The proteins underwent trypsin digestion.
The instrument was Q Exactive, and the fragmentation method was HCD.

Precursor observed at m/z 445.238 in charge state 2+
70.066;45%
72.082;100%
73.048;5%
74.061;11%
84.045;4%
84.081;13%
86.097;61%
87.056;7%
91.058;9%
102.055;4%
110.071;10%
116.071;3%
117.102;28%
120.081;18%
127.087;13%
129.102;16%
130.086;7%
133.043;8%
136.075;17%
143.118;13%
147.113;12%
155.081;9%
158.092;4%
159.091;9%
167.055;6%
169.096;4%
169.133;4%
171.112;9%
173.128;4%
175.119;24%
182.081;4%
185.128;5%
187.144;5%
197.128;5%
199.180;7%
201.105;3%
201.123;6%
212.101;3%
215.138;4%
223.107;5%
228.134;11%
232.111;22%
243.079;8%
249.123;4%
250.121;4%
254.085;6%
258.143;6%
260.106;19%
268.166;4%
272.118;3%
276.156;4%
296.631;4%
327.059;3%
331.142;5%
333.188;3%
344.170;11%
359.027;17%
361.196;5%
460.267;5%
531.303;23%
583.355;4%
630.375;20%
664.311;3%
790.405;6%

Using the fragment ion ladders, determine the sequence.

Precursor at m/z 445.238 and 2+, hence neutral mass 888.461 Da.

y series, reading in from the C-terminus, initial value water plus a proton (19.018):
y1 175.119: +156.101 = R
y2 361.196: +186.077 = W
y3 460.267: +99.071 = V
y4 531.303: +71.036 = A
y5 630.375: +99.072 = V
y6 790.405: +160.030 = C(+57.02)
Spacing between the final y ion and MH+: 99.06 = V

Peptide: VC[+57.0215]VAVWR | calculated mass: 888.464 Da.

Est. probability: 99%
Peak annotations:
72.082 immonium V
133.043 immonium C(cam)
158.092 y1-17
159.091 immonium W
175.119 y1
232.111 a2
260.106 b2
331.142 int(C[+57.0215]VA)
344.170 y2-17
361.196 y2
460.267 y3
531.303 y4
630.375 y5
790.405 y6